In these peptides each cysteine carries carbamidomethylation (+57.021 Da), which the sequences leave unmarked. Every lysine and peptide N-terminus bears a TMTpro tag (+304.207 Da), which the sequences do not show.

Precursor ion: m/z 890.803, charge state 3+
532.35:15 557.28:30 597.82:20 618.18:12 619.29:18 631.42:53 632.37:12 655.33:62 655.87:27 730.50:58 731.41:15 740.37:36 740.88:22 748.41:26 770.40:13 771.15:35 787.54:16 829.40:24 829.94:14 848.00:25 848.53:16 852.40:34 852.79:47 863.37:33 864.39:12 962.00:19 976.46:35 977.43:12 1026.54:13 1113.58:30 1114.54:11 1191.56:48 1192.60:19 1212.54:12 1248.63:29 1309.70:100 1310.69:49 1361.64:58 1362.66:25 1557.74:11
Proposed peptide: NIVVGCEN(deam)GLPVHLDESIFRP
Posterior probability: 98%
Other possibilities: none close
PTMs: deamidation on N8
Molecular formula: C112[13C]7H189N29[15N]2O36S
Calculated monoisotopic mass: 2669.3808 Da
Explained peaks:
* 532.35 = y4 or b2
* 557.28 = y9^2
* 597.82 = y10-H2O^2
* 619.29 = y5
* 631.42 = b3
* 632.37 = b3 isotope
* 655.33 = y11^2
* 730.50 = b4
* 740.37 = y13^2
* 748.41 = y6
* 770.40 = b12-H2O^2 or b5-NH3
* 787.54 = b5
* 848.00 = b13^2
* 852.79 = b20^3
* 863.37 = y7
* 864.39 = y7 isotope
* 962.00 = b15^2 or y17-H2O^2
* 976.46 = y8
* 977.43 = y8 isotope
* 1026.54 = b16^2
* 1113.58 = y9
* 1114.54 = y9 isotope
* 1191.56 = b8
* 1192.60 = b8 isotope
* 1212.54 = y10
* 1248.63 = b9
* 1309.70 = y11
* 1310.69 = y11 isotope
* 1361.64 = b10
* 1362.66 = b10 isotope
* 1557.74 = b12

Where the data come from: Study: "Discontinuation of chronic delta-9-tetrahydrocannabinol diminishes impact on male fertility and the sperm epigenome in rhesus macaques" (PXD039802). Taxonomy: Macaca mulatta. The sample: run type: fraction series; material: seminal fluid; mixed conditions: pre-THC, moderate THC, heavy THC and post-discontinuation samples plus pooled reference. The proteins had been digested by trypsin. The peptides were measured on Orbitrap Fusion. The fragment scans are low resolution (about ±0.5 m/z).